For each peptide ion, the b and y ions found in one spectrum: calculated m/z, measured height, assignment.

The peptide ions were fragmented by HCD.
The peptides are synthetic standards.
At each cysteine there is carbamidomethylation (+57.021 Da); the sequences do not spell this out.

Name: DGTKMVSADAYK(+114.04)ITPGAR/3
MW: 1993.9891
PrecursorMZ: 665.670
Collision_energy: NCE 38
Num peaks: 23
173.056 2 b2
175.119 18 y1
200.619 2 y4^2+
246.156 1 y2
274.103 8 b3
303.178 5 y3
400.230 73 y4
402.198 3 b4
428.754 5 y7^2+
501.278 72 y5
510.285 2 y8^2+
533.239 15 b5
570.255 2 b11^2+
614.362 100 y6
632.307 18 b6
719.339 6 b7
790.376 8 b8
856.500 32 y7
976.440 7 b10
1019.563 9 y8
1090.600 3 y9
1139.504 5 b11
1205.627 2 y10

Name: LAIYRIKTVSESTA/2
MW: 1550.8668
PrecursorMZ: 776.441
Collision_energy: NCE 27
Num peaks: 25
185.128 45 b2
191.103 30 y2
278.135 27 y3
298.213 17 b3
494.209 31 y5
529.840 8 b9^2+
573.356 14 b10^2+
593.278 11 y6
617.377 25 b5
637.877 63 b11^2+
681.393 83 b12^2+
684.380 25 y12^2+
694.325 27 y7
719.899 13 y13^2+
730.461 35 b6
731.917 97 b13^2+
822.420 16 y8
858.556 78 b7
935.504 11 y9
959.604 29 b8
1058.672 100 b9
1145.704 22 b10
1254.669 12 y11
1274.747 25 b11
1361.779 17 b12

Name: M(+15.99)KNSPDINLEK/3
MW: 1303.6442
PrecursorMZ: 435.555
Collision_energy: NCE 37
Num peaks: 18
147.113 77 y1
239.110 6 b4^2+
276.155 62 y2
287.636 4 b5^2+
345.150 10 b6^2+
389.239 63 y3
390.181 31 b3
414.727 7 y7^2+
477.213 60 b4
503.282 100 y4
515.255 1 b9^2+
616.366 42 y5
689.292 41 b6
731.393 33 y6
802.376 2 b7
828.446 7 y7
915.478 1 y8
1029.521 2 y9

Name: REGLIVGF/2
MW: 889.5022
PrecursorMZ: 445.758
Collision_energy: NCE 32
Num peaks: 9
166.086 86 y1
223.108 65 y2
286.151 1 b2
322.176 5 y3
343.172 2 b3
456.257 31 b4
569.341 100 b5
668.409 47 b6
725.430 33 b7

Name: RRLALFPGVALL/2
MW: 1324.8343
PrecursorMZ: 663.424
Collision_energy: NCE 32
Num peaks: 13
132.102 10 y1
245.186 19 y2
379.245 5 b6^2+
456.282 13 b8^2+
505.817 42 b9^2+
541.335 100 b10^2+
569.366 19 y6
597.877 47 b11^2+
610.415 5 b5
757.483 15 b6
911.557 5 b8
1010.626 4 b9
1081.663 20 b10

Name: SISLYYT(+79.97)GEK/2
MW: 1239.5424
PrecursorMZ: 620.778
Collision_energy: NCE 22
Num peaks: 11
147.113 2 y1
201.123 39 b2
288.155 13 b3
333.177 3 y3
401.239 3 b4
477.204 2 y7^2+
520.720 11 y8^2+
677.254 14 y5
840.318 43 y6
953.402 14 y7
1040.434 100 y8

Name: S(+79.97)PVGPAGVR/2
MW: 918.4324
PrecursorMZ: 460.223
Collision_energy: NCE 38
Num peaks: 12
175.119 15 y1
250.153 5 y5^2+
265.058 2 b2
274.187 1 y2
331.209 6 y3
364.127 6 b3
376.724 2 y8^2+
402.246 6 y4
499.299 28 y5
556.320 100 y6
655.389 16 y7
752.441 1 y8

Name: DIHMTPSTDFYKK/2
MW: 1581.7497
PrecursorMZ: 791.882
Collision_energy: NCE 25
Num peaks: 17
147.113 4 y1
275.208 3 y2
348.163 4 b6^2+
366.177 55 b3
497.218 33 b4
585.340 11 y4
598.265 55 b5
677.827 100 y11^2+
734.369 32 y12^2+
782.350 5 b7
985.499 69 y8
998.425 10 b9
1086.547 49 y9
1145.493 4 b10
1217.587 39 y10
1308.557 13 b11
1436.651 3 b12

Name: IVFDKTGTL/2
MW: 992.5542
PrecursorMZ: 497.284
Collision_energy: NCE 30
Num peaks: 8
132.102 3 y1
213.160 35 b2
440.742 1 y8^2+
519.314 10 y5
634.341 14 y6
781.409 100 y7
862.467 2 b8
880.477 14 y8

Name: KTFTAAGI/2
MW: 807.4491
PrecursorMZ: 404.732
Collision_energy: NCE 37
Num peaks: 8
132.102 100 y1
189.123 81 y2
230.150 7 b2
260.160 4 y3
478.266 7 b4
549.303 24 b5
620.340 3 b6
677.362 2 b7